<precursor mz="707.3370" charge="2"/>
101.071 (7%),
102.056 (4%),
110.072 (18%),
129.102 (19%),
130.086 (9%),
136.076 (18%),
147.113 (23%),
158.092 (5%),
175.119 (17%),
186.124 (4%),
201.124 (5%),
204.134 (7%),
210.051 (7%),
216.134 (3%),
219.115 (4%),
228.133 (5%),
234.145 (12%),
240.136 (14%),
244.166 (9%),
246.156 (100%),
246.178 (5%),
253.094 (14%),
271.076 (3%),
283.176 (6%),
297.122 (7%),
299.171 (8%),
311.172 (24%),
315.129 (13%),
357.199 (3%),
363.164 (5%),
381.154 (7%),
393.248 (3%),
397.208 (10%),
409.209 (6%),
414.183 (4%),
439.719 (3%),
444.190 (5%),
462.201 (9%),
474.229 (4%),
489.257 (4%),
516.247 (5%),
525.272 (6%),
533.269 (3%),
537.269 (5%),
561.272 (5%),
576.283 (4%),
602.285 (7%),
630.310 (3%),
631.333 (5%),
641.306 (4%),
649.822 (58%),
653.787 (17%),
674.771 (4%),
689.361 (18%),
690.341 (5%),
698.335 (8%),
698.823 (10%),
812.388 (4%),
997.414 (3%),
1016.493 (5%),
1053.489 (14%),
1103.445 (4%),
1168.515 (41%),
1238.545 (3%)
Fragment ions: [(175.119, "y1 +R"), (246.156, "y2 +A"), (602.285, "y6"), (649.822, "y11 2+"), (253.094, "b2 +DH"), (381.154, "b3 +Q"), (812.388, "b6 +FQR"), (1053.489, "b9 +PSG"), (1168.515, "b10 +D"), (158.092, "y1-NH3"), (1016.493, "y9-NH3"), (641.306, "y11-NH3 2+"), (698.335, "parent-H2O 2+"), (698.823, "parent-NH3 2+"), (101.071, "imm Q"), (110.072, "imm H")]
Putative IDs:
* DHQFQRPSGDAR (confidence 99%)
Mods: none
Monoisotopic mass: 1412.6545 Da
Source protein: RRM domain-containing protein (hrpf-1, Q9BIB7)
Stretches of unproven order: F4-R6, P7-G9

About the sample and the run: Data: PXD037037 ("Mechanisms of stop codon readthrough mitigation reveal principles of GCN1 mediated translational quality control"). Species in the dataset: Caenorhabditis elegans and Homo sapiens. The digestion used trypsin. Fragment spectra were generated by HCD and measured on Q Exactive HF.